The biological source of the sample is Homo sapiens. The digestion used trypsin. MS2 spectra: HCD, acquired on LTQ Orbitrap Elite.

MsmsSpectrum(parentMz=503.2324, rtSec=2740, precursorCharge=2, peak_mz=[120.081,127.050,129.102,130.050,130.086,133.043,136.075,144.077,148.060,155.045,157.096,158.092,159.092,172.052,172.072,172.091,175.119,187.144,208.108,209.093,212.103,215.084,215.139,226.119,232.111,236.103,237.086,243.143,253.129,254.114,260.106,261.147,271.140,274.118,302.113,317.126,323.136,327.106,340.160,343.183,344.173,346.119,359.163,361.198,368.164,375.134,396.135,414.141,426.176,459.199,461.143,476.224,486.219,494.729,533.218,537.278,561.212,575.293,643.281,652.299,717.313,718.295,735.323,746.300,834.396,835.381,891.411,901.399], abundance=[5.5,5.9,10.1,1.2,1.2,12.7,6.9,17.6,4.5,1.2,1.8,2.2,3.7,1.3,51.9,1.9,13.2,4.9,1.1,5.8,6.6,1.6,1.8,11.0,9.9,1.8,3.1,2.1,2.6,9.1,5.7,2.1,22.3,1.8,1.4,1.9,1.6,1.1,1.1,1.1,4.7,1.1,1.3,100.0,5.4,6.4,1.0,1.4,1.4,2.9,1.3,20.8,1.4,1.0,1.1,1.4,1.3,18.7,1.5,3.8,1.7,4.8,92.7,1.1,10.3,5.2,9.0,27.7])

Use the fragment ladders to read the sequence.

Converting the precursor at m/z 503.2324 (2+) to neutral mass gives 1004.450 Da.

y series read C-terminus first; origin at water plus a proton (19.018):
y1 175.119: +156.101 = R
y2 361.198: +186.079 = W
y3 476.224: +115.026 = D
y4 575.293: +99.069 = V
y5 735.323: +160.030 = C(+57.02)
y6 834.396: +99.073 = V
y7 891.411: +57.015 = G
Spacing between the final y ion and MH+: 114.05 = N

Reading the b ions from the N-terminus, with a proton (1.007) as the start:
b2 172.072: +171.065 = a gap consistent with G + N
b3 271.140: +99.068 = V

The matching peptide is NGVC[+57.0215]VDWR; 1004.450 Da is its calculated mass.

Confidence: 99%
Fragment annotation: 175.12 [y_1], 361.20 [y_2], 476.22 [y_3], 575.29 [y_4], 735.32 [y_5], 368.16 [y_5²⁺], 834.40 [y_6], 891.41 [y_7], 172.07 [b_2], 271.14 [b_3], 158.09 [y_1-NH3], 344.17 [y_2-NH3], 459.20 [y_3-NH3], 717.31 [y_5-H2O], 718.30 [y_5-NH3], 359.16 [y_5-H2O²⁺], 155.05 [b_2-NH3], 253.13 [b_3-H2O], 254.11 [b_3-NH3], 414.14 [b_4-NH3], 144.08 [a_2], 243.14 [a_3], 129.10 [int GV-CO], 157.10 [int GV], 232.11 [int VC[+57.0215]-CO], 260.11 [int VC[+57.0215]], 274.12 [int DW-CO], 302.11 [int DW], 317.13 [int GVC[+57.0215]], 375.13 [int C[+57.0215]VD], 561.21 [int C[+57.0215]VDW], 133.04 [immonium C(cam)], 159.09 [immonium W]